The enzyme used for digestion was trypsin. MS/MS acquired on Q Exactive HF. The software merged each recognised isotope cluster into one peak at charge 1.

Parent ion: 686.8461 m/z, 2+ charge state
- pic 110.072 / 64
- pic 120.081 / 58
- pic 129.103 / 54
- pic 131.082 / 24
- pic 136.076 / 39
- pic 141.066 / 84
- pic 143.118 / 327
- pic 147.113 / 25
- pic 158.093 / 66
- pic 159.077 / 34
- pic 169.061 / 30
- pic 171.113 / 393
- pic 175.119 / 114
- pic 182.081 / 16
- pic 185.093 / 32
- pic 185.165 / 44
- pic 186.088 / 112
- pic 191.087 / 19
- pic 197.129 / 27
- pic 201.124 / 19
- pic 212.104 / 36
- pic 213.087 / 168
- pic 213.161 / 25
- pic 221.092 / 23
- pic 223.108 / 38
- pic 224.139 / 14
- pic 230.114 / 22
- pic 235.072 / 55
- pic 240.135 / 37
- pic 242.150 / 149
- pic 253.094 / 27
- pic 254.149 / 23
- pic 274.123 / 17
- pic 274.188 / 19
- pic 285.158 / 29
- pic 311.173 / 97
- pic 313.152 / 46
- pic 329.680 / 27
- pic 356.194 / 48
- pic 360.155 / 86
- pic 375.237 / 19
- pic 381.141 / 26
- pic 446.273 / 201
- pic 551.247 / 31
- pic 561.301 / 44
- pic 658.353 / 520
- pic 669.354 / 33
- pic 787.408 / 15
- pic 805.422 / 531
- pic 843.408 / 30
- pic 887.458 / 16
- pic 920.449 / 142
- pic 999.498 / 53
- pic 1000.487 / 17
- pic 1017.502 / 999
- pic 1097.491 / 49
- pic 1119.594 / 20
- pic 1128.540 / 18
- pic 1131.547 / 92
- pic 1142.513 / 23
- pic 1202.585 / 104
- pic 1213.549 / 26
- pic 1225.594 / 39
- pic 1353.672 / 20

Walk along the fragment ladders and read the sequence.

The precursor at m/z 686.8461 with charge 2+ has a neutral mass of 1371.678 Da.

y series read C-terminus first; origin at water plus a proton (19.018):
y1 175.119: +156.101 = R
y2 274.188: +99.069 = V
y3 375.237: +101.049 = T
y4 446.273: +71.036 = A
y5 561.301: +115.028 = D
y6 658.353: +97.052 = P
y7 805.422: +147.069 = F
y8 920.449: +115.027 = D
y9 1017.502: +97.053 = P
y10 1131.547: +114.045 = N
y11 1202.585: +71.038 = A
Gap from the last y ion to MH+: 170.10 = perhaps A + V, or G + L/I (order unknown)

b ladder as read from the N-terminus, with a proton (1.007) as the base:
b2 171.113: +170.106 = perhaps A + V, or G + L/I (order unknown)
b3 242.150: +71.037 = A
b4 356.194: +114.044 = N

Result: [170.106 Da]ANPDFPDATVR, incomplete where a mass is shown.

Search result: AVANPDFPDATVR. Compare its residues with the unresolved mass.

170.106 Da is AV, whose residues add up to 170.106.
Peptide mass: 1371.678 Da (calculated).

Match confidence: 0.99
What each peak is: 175.119 -> y1, 274.188 -> y2, 375.237 -> y3, 446.273 -> y4, 561.301 -> y5, 658.353 -> y6, 329.680 -> y6^2, 805.422 -> y7, 920.449 -> y8, 1017.502 -> y9, 1131.547 -> y10, 1202.585 -> y11, 171.113 -> b2, 242.150 -> b3, 356.194 -> b4, 158.093 -> y1-NH3, 787.408 -> y7-H2O, 999.498 -> y9-H2O, 224.139 -> b3-H2O, 551.247 -> b6-NH3, 143.118 -> a2, 185.093 -> int(PD-CO), 186.088 -> int(AN), 201.124 -> int(TV), 212.104 -> int(NP), 213.087 -> int(PD), 285.158 -> int(VAN), 360.155 -> int(PDF), 120.081 -> immonium F